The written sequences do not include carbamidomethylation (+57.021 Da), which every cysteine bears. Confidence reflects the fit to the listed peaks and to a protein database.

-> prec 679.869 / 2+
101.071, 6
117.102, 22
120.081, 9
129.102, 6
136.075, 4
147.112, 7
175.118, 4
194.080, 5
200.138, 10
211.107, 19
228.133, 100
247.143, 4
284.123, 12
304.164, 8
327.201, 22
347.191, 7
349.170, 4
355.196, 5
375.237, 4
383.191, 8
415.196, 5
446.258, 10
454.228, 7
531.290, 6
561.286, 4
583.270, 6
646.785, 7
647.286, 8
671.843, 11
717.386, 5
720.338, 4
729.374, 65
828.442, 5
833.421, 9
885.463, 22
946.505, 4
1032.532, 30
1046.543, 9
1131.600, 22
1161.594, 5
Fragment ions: 147.112 y1+ +K, 347.191 y3+ +AE, 446.258 y4+ +V, 561.286 y5+ +D, 729.374 y7+ +PA, 828.442 y8+ +V, 885.463 y9+ +G, 1032.532 y10+ +F, 1131.600 y11+ +V, 228.133 b2+ +VQ, 327.201 b3+ +V, 531.290 b5+ +FG, 129.102 y1-H2O+, 211.107 b2-NH3+, 200.138 a2+, 247.143 int. VF, 284.123 int. PAD, 304.164 int. VFG, 383.191 int. VPAD, 454.228 int. PADVA, 583.270 int. PADVAE, 101.071 Imm-Q, 120.081 Imm-F
Call: VQVFGVPADVAEK
Confidence: high, 99%
Modifications: none
Molecular formula: C62H99N15O19
Share of listed intensity explained: 77%
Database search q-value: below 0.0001
Protein: Phosphoinositide phospholipase C (PLCD1, A0A671YCM3)

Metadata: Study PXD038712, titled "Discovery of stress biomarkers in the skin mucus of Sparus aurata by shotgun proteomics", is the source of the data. Species of origin: Sparus aurata. Sample conditions: material: skin mucus; treatment: hypoxia. Digested with trypsin. Tandem mass spectra were obtained on Q Exactive.